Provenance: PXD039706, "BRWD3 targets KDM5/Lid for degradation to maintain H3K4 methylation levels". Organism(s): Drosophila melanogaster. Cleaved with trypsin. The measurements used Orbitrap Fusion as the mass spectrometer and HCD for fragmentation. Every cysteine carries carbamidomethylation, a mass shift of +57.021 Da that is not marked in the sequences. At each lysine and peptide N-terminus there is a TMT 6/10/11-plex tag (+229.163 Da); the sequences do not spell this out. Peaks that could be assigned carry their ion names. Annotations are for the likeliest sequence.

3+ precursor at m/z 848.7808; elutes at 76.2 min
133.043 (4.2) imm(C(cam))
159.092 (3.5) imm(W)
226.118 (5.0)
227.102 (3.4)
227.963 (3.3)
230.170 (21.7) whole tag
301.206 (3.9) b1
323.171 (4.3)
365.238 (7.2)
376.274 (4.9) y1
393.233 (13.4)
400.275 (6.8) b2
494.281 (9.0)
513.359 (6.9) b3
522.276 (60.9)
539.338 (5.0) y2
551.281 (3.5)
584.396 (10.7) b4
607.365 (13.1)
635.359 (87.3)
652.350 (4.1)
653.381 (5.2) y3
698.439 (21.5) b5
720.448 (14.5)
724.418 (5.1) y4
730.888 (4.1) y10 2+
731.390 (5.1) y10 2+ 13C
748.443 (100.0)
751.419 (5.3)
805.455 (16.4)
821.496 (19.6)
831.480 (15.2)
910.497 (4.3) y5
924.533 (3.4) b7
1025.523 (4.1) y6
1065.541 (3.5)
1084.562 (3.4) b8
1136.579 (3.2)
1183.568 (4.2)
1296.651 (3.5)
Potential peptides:
  AVLANPECPPQIDWANYK | confident, 99%
Chemical formula: C110[13C]8H180N26[15N]2O32S; Cleavages seen: 13 of 17; Protein: ATP synthase subunit d, mitochondrial (ATPsynD, Q24251); Residues: 41-58; Protein's organism: Drosophila melanogaster; Observed mass: 2543.321 Da